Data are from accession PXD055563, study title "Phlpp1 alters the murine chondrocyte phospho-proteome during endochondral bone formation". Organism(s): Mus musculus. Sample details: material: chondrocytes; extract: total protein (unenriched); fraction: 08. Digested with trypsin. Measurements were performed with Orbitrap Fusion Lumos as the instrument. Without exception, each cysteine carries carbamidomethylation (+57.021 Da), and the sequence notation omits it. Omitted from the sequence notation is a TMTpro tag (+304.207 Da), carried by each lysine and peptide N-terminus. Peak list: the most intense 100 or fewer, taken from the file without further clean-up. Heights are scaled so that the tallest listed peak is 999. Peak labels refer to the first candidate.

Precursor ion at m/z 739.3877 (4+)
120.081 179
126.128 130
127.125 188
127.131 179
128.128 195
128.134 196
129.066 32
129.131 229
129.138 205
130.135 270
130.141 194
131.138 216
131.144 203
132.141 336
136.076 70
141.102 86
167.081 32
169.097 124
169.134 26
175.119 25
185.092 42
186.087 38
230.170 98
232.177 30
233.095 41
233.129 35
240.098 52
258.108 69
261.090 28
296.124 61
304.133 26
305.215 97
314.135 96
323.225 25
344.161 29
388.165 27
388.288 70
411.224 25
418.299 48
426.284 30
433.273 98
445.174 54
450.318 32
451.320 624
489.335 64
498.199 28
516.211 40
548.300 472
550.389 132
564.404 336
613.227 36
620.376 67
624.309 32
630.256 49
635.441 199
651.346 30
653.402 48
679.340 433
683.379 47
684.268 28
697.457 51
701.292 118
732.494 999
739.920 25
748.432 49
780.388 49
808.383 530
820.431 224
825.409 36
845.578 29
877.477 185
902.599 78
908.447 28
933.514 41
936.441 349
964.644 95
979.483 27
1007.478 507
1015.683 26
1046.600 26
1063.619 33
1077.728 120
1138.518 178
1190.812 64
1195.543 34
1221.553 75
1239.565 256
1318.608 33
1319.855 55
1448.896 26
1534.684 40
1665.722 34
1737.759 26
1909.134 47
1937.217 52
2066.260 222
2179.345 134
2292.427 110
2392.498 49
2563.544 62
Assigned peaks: {"451.320": "y1", "564.404": "y2", "635.441": "y3", "732.494": "y4", "845.578": "y5", "902.599": "y6", "1015.683": "y7", "433.273": "b1", "548.300": "b2", "679.340": "b3", "808.383": "b4", "936.441": "b5", "1007.478": "b6", "1138.518": "b7", "1239.565": "b8", "1221.553": "b8-H2O", "1318.608": "b9-H2O", "1534.684": "b11-H2O", "1665.722": "b12-H2O", "1737.759": "b13-NH3", "651.346": "a3", "780.388": "a4", "908.447": "a5", "979.483": "a6", "141.102": "internal PA-CO", "167.081": "internal PS-H2O", "169.097": "internal PA", "185.092": "internal PS", "186.087": "internal AN", "233.095": "internal MT", "240.098": "internal EQ-H2O", "258.108": "internal EQ", "261.090": "internal ME", "296.124": "internal PSE-H2O", "304.133": "internal AMT", "314.135": "internal PSE", "388.165": "internal MANA", "445.174": "internal PSEM", "516.211": "internal PSEMA", "630.256": "internal PSEMAN", "305.215": "intact tag", "126.128": "reporter ion", "127.125": "reporter ion", "127.131": "reporter ion", "128.128": "reporter ion", "128.134": "reporter ion", "129.131": "reporter ion", "129.138": "reporter ion", "130.135": "reporter ion", "130.141": "reporter ion", "131.138": "reporter ion", "131.144": "reporter ion", "132.141": "reporter ion"}
Peptide call: QDMEQAMTPSEMANALGLPALK
Assignment confidence: 99%
Close rivals: none
PTMs: only the fixed ones | Monoisotopic mass: 2953.5208 Da | Share of listed intensity explained: 74% | Protein's organism: Mus musculus | Neutral mass: 2953.522 Da